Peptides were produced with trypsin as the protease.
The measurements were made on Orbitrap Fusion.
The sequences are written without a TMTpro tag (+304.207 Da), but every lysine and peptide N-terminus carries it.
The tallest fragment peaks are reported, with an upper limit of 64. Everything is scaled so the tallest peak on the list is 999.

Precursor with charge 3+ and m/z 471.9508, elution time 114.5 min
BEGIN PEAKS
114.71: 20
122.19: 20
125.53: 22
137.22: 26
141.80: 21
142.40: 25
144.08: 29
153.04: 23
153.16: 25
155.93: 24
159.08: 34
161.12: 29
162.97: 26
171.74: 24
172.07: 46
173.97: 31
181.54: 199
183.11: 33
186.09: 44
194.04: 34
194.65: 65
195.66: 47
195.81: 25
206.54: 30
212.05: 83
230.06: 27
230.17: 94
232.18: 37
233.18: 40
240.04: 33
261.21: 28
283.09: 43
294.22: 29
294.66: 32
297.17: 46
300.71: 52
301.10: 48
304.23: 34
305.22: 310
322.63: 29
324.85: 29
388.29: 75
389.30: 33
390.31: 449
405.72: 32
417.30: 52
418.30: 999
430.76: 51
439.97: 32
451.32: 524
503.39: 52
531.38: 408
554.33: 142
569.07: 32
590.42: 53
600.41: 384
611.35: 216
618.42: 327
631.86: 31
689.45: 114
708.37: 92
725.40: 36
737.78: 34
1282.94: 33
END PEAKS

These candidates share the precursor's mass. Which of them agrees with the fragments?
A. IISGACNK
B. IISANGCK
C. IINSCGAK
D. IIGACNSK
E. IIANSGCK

Best fit: B

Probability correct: 0.99
Peaks accounted for: NG-28 internal at 144.08 | SA internal at 159.08 | NG internal at 172.07 | AN internal at 186.09 | whole tag at 305.22 | a1 at 390.31 | b1 at 418.30 | y1 at 451.32 | a2 at 503.39 | b2 at 531.38 | y2 at 554.33 | a3 at 590.42 | b3-18 at 600.41 | y3 at 611.35 | b3 at 618.42 | b4 at 689.45 | y4-17 at 708.37 | y4 at 725.40